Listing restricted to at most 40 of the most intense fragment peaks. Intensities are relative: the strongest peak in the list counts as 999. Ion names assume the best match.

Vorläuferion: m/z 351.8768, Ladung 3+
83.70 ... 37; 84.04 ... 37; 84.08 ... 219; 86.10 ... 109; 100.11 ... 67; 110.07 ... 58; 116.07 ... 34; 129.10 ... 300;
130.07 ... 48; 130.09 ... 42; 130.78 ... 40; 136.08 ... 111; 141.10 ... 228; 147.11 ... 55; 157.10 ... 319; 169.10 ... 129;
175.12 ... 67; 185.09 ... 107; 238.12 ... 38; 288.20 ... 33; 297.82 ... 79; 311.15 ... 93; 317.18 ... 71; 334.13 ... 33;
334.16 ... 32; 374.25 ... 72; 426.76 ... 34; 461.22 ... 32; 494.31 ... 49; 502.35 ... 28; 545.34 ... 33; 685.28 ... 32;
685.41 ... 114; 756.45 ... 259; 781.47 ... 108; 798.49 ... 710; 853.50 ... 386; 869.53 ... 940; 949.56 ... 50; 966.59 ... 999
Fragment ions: 288.20 y2 +RL; 545.34 y4 +KE; 798.49 y6 +PR; 869.53 y7 +A; 966.59 y8 +P; 185.09 b2 +SP; 781.47 y6-NH3; 426.76 y7-NH3^2+; 949.56 y8-NH3; 238.12 b3-H2O; 157.10 a2; 141.10 int(PA-CO); 169.10 int(PA); 84.04 immonium E-H2O; 84.08 immonium K-NH3; 86.10 immonium L/I
Peptide: SPAPRKERL
Assignment confidence: highly likely, 95%
Next best: n/a
Formula: C45H80N16O13
Theoretical neutral mass: 1052.6091 Da
Intensity explained: 66%
Bond coverage: 5 of 8
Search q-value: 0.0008
From protein: Regulator of nonsense transcripts 3A (UPF3A, Q9H1J1)
Position in protein: 423-431
Organism: Homo sapiens
Observed mass: 1052.609 Da
Residues the ladder does not order: P4-R5, K6-E7, R8-L9

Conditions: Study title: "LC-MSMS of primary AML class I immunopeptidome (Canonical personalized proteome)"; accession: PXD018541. Organism of origin: Homo sapiens. Enzyme: none (no digestion step). Source instrument: Q Exactive HF.